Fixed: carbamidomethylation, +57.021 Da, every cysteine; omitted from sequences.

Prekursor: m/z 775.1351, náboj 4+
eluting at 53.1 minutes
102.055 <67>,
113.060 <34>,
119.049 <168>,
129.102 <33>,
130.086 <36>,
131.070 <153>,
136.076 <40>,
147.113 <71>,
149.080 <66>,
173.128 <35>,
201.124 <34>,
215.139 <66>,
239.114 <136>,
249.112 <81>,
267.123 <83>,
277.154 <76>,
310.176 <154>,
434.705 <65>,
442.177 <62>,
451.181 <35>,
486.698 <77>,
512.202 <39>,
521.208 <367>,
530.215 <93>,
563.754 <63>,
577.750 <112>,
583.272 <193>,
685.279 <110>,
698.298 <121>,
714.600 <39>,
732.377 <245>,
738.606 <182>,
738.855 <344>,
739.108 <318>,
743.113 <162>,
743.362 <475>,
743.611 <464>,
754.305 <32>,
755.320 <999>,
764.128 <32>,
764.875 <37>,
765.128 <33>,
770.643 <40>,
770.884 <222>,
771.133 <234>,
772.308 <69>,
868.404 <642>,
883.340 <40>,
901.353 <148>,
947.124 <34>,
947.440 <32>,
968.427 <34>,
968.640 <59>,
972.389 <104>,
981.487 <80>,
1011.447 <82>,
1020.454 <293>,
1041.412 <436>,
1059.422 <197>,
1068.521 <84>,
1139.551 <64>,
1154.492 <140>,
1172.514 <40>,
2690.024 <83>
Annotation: 147.113 y1 +K | 310.176 y2 +Y | 583.272 y5 +SGE | 698.298 y6 +D | 755.320 y7 +G | 868.404 y8 +L | 434.705 y8 2+ | 981.487 y9 +I | 1068.521 y10 +S | 1139.551 y11 +A | 1020.454 y19 2+ | 129.102 y1-H2O | 130.086 y1-NH3 | 1011.447 y19-H2O 2+ | 102.055 immonium E | 136.076 immonium Y
Suggested sequence: GMLPKSKTSKTHTDTESEASILGDSGEYK
Confidence: 90%
Monoisotopic mass: 3096.4921 Da
Intensity explained: 33%
Cleavages seen: 10 of 28
Source protein: Peptidyl-tRNA hydrolase 2, mitochondrial (PTRH2, Q9Y3E5)
Protein positions: 38-66
Taxon: Homo sapiens
Measured neutral mass: 3096.511 Da
Stretches of unproven order: G1-K10, T11-E18, S25-E27

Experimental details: Taxon: Homo sapiens. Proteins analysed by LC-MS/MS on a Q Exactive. Conditions of this sample: method: Q Exactive, LC-MS/MS. MS/MS fragmentation: HCD.